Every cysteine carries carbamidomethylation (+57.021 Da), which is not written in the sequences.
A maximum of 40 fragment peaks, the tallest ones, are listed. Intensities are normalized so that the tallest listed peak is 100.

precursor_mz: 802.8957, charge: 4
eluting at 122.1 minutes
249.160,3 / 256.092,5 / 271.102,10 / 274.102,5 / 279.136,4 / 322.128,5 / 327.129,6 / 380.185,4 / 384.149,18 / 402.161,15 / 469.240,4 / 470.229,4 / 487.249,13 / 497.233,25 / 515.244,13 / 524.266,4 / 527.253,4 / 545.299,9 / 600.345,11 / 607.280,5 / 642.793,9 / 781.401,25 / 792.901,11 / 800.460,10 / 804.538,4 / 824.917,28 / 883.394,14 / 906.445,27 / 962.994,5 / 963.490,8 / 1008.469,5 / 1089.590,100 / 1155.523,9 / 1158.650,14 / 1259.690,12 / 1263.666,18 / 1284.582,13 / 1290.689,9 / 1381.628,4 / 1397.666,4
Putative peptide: SNSIPTHEAAFELYSGSQMGSTLSLAERPK
Match probability: 90%
Modifications: none; Theoretical neutral mass: 3207.5506 Da; Precursor mass error: +1.0 ppm; Explained intensity: 35%
Peaks accounted for:
249.160,3 <unknown> / 256.092,5 <unknown> / 271.102,10 <b3-18> / 274.102,5 <unknown> / 279.136,4 <unknown> / 322.128,5 <unknown> / 327.129,6 <unknown> / 380.185,4 <unknown> / 384.149,18 <unknown> / 402.161,15 <unknown> / 469.240,4 <unknown> / 470.229,4 <unknown> / 487.249,13 <unknown> / 497.233,25 <unknown> / 515.244,13 <unknown> / 524.266,4 <unknown> / 527.253,4 <unknown> / 545.299,9 <unknown> / 600.345,11 <y5> / 607.280,5 <internal-PTHEAA> / 642.793,9 <b12(2+)> / 781.401,25 <y15(2+)> / 792.901,11 <unknown> / 800.460,10 <y7> / 804.538,4 <unknown> / 824.917,28 <y16(2+)> / 883.394,14 <unknown> / 906.445,27 <y17(2+)> / 962.994,5 <y18(2+)> / 963.490,8 <y18(2+) iso1> / 1008.469,5 <b10> / 1089.590,100 <unknown> / 1155.523,9 <unknown> / 1158.650,14 <y11> / 1259.690,12 <unknown> / 1263.666,18 <unknown> / 1284.582,13 <b12> / 1290.689,9 <unknown> / 1381.628,4 <unknown> / 1397.666,4 <b13>

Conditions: Species: Homo sapiens. Sample conditions: strain: K562; treatment: none (nuclear proteome); extract: nuclear extract, FASP digest; method: label-free, SAX fractionation; fraction: SAX pH 4. Protease: trypsin. Peptide fragmentation: HCD.